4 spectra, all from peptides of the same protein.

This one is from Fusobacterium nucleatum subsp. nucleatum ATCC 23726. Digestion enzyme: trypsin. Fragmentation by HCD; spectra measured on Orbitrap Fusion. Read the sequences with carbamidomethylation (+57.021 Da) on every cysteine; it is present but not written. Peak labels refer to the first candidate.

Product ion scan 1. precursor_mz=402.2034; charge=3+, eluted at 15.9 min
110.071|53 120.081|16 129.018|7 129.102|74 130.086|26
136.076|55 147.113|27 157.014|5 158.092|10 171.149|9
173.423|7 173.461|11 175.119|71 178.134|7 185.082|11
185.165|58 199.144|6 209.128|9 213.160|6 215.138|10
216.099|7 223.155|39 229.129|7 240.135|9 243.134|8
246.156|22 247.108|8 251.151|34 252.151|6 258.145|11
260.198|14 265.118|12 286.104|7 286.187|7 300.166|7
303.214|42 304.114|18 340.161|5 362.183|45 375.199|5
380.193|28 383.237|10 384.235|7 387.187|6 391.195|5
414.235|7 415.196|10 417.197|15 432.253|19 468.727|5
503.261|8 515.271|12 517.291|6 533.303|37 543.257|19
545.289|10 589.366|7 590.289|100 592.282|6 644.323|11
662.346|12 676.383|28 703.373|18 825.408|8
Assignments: y1 +R at 175.119 | y2 +K at 303.214 | y3 +E at 432.253 | y4 +T at 533.303 | y5 +E at 662.346 | y6 +Y at 825.408 | b2 +HI at 251.151 | b3 +E at 380.193 | b4 +Y at 543.257 | y1-NH3 at 158.092 | y2-NH3 at 286.187 | y7-H2O++ at 468.727 | b3-H2O at 362.183 | a2 at 223.155 | int. IE-CO at 215.138 | int. EK-H2O at 240.135 | int. IE at 243.134 | int. EK at 258.145 | immonium H at 110.071 | immonium Y at 136.076
Proposed sequence: HIEYETEKR
Assignment confidence: very strong
Close rivals: nothing close

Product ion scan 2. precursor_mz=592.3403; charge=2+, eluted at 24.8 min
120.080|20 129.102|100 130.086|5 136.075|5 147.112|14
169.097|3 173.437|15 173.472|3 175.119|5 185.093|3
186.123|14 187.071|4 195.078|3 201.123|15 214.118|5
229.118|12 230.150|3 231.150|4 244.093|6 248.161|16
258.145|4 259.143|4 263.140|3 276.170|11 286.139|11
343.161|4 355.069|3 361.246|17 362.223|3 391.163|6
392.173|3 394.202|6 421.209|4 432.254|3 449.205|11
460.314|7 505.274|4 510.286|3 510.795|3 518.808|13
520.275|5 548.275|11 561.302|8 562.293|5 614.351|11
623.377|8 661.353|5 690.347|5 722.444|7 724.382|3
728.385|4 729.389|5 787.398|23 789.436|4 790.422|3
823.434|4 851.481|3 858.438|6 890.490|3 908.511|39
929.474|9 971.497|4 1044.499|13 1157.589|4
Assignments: y1 +K at 147.112 | y2 +T at 248.161 | y3 +L at 361.246 | y4 +V at 460.314 | y5 +Y at 623.377 | y6 +V at 722.444 | y7 +E at 851.481 | y8 +G at 908.511 | y9++ +K at 518.808 | b2 +FK at 276.170 | b5 +GEV at 561.302 | b7 +YV at 823.434 | y1-H2O at 129.102 | y1-NH3 at 130.086 | y2-H2O at 230.150 | y8-H2O at 890.490 | b2-NH3 at 259.143 | b9-H2O++ at 510.286 | int. GEV at 286.139 | int. GEVY at 449.205 | immonium F at 120.080 | immonium Y at 136.075
Proposed sequence: FKGEVYVLTK
Assignment confidence: very strong
Close rivals: nothing close

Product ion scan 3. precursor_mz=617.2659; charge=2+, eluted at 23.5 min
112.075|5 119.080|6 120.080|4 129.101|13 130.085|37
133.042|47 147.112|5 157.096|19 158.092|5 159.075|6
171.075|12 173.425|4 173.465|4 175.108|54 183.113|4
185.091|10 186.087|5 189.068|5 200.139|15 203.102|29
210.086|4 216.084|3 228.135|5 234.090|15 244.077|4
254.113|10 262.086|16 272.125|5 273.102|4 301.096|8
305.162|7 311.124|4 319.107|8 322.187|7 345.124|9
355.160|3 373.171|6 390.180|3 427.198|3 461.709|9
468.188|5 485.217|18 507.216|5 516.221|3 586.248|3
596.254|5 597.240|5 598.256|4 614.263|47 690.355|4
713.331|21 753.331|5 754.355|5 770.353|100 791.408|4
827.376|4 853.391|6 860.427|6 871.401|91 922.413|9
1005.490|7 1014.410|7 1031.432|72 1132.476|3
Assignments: y2 +FR at 322.187 | y3 +M[Dioxidation] at 485.217 | y4 +E at 614.263 | y5 +V at 713.331 | y6 +G at 770.353 | y7 +T at 871.401 | y8 +C at 1031.432 | y8++ at 516.221 | y9 +T at 1132.476 | b2 +TT at 203.102 | y1-NH3 at 158.092 | y2-NH3 at 305.162 | y3-NH3 at 468.188 | y4-H2O at 596.254 | y4-NH3 at 597.240 | y6-NH3 at 753.331 | y7-H2O at 853.391 | y7-H2O++ at 427.198 | y8-NH3 at 1014.410 | y8-H2O++ at 507.216 | b2-H2O at 185.091 | b3-H2O at 345.124 | a2 at 175.108 | int. GV-CO at 129.101 | int. GV at 157.096 | int. TG at 159.075 | int. TC-CO at 234.090 | int. TC-H2O at 244.077 | int. TC at 262.086 | int. CTG-H2O at 301.096 | int. CTG at 319.107 | immonium F at 120.080 | immonium C(cam) at 133.042
Proposed sequence: TTCTGVEM[Dioxidation]FR
Assignment confidence: strong
Close rivals: nothing close

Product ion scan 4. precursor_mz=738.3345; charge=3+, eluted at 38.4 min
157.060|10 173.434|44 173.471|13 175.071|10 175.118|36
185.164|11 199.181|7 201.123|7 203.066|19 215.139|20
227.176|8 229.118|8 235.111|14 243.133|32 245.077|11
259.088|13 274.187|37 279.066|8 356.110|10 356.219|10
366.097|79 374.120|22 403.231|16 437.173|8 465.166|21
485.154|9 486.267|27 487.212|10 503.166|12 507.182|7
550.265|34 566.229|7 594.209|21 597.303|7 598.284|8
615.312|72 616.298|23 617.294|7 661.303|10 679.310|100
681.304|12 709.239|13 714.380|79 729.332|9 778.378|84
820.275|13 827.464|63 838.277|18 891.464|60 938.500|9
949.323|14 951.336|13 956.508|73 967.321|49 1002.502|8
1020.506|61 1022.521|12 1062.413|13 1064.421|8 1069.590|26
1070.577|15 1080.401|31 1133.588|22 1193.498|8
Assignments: y1 +R at 175.118 | y2 +V at 274.187 | y3 +E at 403.231 | y4 +M[Oxidation] at 550.265 | y5 +E at 679.310 | y6 +V at 778.378 | y7 +L at 891.464 | y8 +E at 1020.506 | y9 +L at 1133.588 | b2 +SD at 203.066 | b3 +M[Dioxidation] at 366.097 | b4 +V at 465.166 | b5 +E at 594.209 | b6 +D at 709.239 | b7 +E at 838.277 | b8 +E at 967.321 | b9 +L at 1080.401 | b10 +L at 1193.498 | y4-CH4SO at 486.267 | y5-CH4SO at 615.312 | y5-H2O at 661.303 | y6-CH4SO at 714.380 | y7-CH4SO at 827.464 | y8-CH4SO at 956.508 | y8-H2O at 1002.502 | y9-CH4SO at 1069.590 | b7-H2O at 820.275 | a2 at 175.071 | a4 at 437.173 | int. LL-CO at 199.181 | int. VE-CO at 201.123 | int. EL-CO at 215.139 | int. LL at 227.176 | int. VE at 229.118 | int. EL at 243.133 | int. ED at 245.077 | int. DM[Dioxidation] at 279.066 | int. EDE-H2O at 356.110 | int. ELL at 356.219 | int. EDE at 374.120 | int. EDEE at 503.166
Proposed sequence: SDM[Dioxidation]VEDEELLELVEM[Oxidation]EVR
Assignment confidence: strong
Close rivals: nothing close

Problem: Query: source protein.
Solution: Elongation factor Tu (tuf, Q8R603).

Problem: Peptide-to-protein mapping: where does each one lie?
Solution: HIEYETEKR (67-75), SDMVEDEELLELVEMEVR (138-155), TTCTGVEMFR (254-263), FKGEVYVLTK (305-314).

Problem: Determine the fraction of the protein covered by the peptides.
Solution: The protein has 394 residues and they cover 47 of them (12%).